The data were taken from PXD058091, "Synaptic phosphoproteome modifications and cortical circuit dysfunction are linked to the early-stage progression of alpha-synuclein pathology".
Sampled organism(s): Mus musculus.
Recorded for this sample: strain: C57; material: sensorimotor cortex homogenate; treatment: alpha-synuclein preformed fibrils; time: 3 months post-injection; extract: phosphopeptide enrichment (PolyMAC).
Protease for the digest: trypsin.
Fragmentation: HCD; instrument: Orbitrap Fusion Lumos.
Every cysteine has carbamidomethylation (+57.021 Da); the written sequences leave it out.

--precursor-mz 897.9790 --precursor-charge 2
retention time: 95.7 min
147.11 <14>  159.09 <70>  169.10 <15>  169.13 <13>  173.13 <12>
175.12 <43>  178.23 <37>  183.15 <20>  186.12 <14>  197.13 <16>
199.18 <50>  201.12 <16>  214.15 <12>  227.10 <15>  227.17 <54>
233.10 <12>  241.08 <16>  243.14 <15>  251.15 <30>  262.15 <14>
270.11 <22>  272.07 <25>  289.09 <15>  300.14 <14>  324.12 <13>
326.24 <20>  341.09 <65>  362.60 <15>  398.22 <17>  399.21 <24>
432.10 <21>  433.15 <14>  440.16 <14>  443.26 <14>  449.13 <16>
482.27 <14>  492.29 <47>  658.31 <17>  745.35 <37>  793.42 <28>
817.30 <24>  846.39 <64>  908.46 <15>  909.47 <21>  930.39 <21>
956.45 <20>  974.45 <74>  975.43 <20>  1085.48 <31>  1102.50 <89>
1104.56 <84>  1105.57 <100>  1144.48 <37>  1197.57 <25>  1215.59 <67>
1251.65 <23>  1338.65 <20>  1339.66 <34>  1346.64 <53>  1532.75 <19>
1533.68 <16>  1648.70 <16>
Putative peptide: IIVMSFPVDSVDIGFR - near certain
Modifications: none; Formula: C83H131N19O23S; Calculated mass: 1793.9386 Da; Bonds covered: 8 of 15; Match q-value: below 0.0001; Precursor neutral mass: 1793.943 Da; Order taken from the database: P7-D9, S10-D12, I13-F15
Annotated peaks:
  175.12 y1+
  199.18 a2+
  227.17 b2+
  326.24 b3+
  492.29 y4+
  793.42 y7+
  1104.56 y10+
  1105.57 y10+ 13C
  1251.65 y11+
  1338.65 y12+
Probable second peptide in the scan: QCCVGTELVDWMIQQTSCVHSR (3+, m/z 898.74): y2+ 262.15, b2+ 289.09, y3+ 399.21, b3+ 449.13, y7+ 846.39, y8+ 974.45, y9+ 1102.50, y10+ 1215.59